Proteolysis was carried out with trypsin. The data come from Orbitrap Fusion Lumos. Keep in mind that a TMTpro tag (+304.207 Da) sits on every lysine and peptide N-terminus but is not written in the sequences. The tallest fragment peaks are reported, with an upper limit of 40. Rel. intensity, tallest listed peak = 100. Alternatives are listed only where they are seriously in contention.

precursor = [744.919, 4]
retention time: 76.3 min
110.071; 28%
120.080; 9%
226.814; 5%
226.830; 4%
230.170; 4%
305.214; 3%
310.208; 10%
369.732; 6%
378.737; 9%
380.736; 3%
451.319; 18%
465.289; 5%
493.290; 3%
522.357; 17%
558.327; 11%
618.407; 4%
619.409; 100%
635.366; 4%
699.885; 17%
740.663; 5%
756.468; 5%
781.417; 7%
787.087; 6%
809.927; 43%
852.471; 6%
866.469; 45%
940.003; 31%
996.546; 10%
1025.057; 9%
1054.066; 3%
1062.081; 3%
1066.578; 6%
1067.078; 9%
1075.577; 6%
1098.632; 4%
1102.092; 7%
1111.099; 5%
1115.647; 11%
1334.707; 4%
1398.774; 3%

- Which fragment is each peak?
  619.409  y3
866.469  b13(2+)
809.927  b12(2+)
940.003  b14(2+)
110.071  imm. H
451.319  y1
522.357  y2
699.885  b10(2+)
558.327  b7(2+)
1115.647  b7
996.546  b15(2+)
310.208  y3(2+)
1067.078  b17-H2O(2+)+i
1025.057  b16(2+)
120.080  imm. F
378.737  y4(2+)
781.417  b11(2+)
1102.092  b18-H2O(2+)
1075.577  b17(2+)
1066.578  b17-H2O(2+)
756.468  y4
740.663  p-NH3(4+)
1111.099  b18(2+)
635.366  b9(2+)
493.290  y7(2+)
380.736  b4(2+)
1398.774  b10
305.214  tag ion

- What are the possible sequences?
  {"ALRDQLNPGEYGLFLGTAHPAK": "99%"}

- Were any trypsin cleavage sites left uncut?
  1, namely after R3.